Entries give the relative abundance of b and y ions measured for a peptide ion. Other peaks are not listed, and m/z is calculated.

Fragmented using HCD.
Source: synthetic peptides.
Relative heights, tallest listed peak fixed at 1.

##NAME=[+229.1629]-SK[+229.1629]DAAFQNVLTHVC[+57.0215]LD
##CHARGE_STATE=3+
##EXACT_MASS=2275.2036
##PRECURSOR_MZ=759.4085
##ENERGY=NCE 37
m/z (Th)|Intensity|label
247.129|0.020|y2
317.202|0.010|b1
395.247|0.300|b3++
407.159|0.050|y3
430.766|0.070|b4++
466.284|0.190|b5++
539.818|0.180|b6++
603.848|0.300|b7++
643.287|0.050|y5
660.869|1.000|b8++
710.403|0.650|b9++
766.945|0.330|b10++
789.487|0.030|b3
817.469|0.220|b11++
860.524|0.010|b4
885.999|0.020|b12++
931.561|0.030|b5
1078.630|0.020|b6
1320.731|0.010|b8

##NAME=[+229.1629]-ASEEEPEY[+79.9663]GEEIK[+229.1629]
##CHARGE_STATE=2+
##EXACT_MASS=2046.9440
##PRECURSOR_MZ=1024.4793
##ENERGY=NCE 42
m/z (Th)|Intensity|label
301.207|0.570|b1
376.276|1.000|y1
388.239|0.370|b2
489.360|0.380|y2
517.282|0.620|b3
618.402|0.120|y3
646.325|0.830|b4
775.367|0.740|b5
804.466|0.210|y5
872.420|0.060|b6
1001.462|0.160|b7
1047.496|0.050|y6
1244.492|0.030|b8
1273.591|0.130|y8
1430.556|0.030|b10
1559.599|0.030|b11

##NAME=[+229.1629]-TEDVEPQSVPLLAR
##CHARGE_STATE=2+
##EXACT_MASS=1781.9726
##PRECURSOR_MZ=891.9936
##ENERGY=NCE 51
m/z (Th)|Intensity|label
175.119|0.300|y1
246.156|0.050|y2
331.218|0.140|b1
359.240|0.030|y3
460.260|0.160|b2
472.324|0.010|y4
569.377|0.080|y5
575.287|1.000|b3
668.445|0.020|y6
674.356|0.190|b4
755.477|0.010|y7
803.398|0.250|b5
900.451|0.010|b6
980.589|0.030|y9
1028.510|0.010|b7

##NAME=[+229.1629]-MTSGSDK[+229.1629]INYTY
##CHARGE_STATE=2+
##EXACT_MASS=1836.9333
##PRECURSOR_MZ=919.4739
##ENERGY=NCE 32
m/z (Th)|Intensity|label
283.129|0.090|y2
361.211|0.350|b1
462.258|0.220|b2
549.290|0.120|b3
583.318|0.380|b7++
606.312|0.060|b4
639.860|0.380|b8++
693.344|0.060|b5
696.881|0.960|b9++
778.413|1.000|b10++
808.371|0.940|b6
828.937|0.680|b11++
1030.577|0.560|y6
1145.604|0.060|y7
1165.629|0.080|b7
1232.636|0.070|y8
1289.657|0.160|y9
1376.690|0.170|y10
1477.737|0.300|y11

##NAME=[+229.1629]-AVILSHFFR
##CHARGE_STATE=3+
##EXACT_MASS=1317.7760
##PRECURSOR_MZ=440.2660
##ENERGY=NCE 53
m/z (Th)|Intensity|label
175.119|0.240|y1
301.207|1.000|b1
322.187|0.060|y2
400.276|0.450|b2
469.256|0.050|y3
513.360|0.070|b3

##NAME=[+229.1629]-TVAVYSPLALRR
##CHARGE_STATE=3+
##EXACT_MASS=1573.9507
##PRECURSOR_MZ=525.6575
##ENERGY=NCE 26
m/z (Th)|Intensity|label
166.114|0.020|y2++
175.119|0.950|y1
258.174|0.070|y4++
331.218|0.160|b1
363.243|0.950|y6++
406.759|0.340|y7++
444.304|0.130|y3
488.290|0.170|y8++
501.323|0.370|b3
537.825|0.040|y9++
573.343|0.090|y10++
600.392|0.830|b4
622.877|0.150|y11++
628.425|0.090|y5
700.927|1.000|b11++
725.478|0.300|y6
763.455|0.370|b5
812.510|0.070|y7
850.487|0.420|b6
975.573|0.030|y8
1131.661|0.020|b9

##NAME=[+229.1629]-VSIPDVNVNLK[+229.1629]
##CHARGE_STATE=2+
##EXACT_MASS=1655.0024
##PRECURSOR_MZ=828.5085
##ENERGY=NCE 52
m/z (Th)|Intensity|label
329.239|1.000|b1
376.276|0.190|y1
416.271|0.870|b2
489.360|0.060|y2
529.355|0.090|b3
603.403|0.030|y3
741.434|0.090|b5

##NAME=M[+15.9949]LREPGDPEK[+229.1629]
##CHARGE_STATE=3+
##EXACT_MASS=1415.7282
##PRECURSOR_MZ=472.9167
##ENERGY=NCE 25
m/z (Th)|Intensity|label
301.689|1.000|y3++
350.676|0.020|b6++
359.203|0.040|y4++
376.276|0.230|y1
408.189|0.160|b7++
417.228|0.010|b3
436.240|0.020|y6++
456.716|0.020|b8++
505.318|0.190|y2
546.270|0.050|b4
578.812|0.030|y8++
602.371|0.360|y3
635.354|0.020|y9++
700.345|0.060|b6
717.398|0.010|y4
815.372|0.470|b7

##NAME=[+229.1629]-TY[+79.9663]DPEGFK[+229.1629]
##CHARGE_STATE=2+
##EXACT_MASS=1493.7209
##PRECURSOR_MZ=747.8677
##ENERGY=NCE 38
m/z (Th)|Intensity|label
331.218|0.150|b1
376.276|0.280|y1
523.344|0.070|y2
574.248|0.080|b2
580.366|0.320|y3
689.274|1.000|b3
709.408|0.040|y4
786.327|0.010|b4
806.461|0.890|y5
915.370|0.100|b5
921.488|0.050|y6
972.391|0.040|b6
1119.460|0.040|b7
1164.518|0.030|y7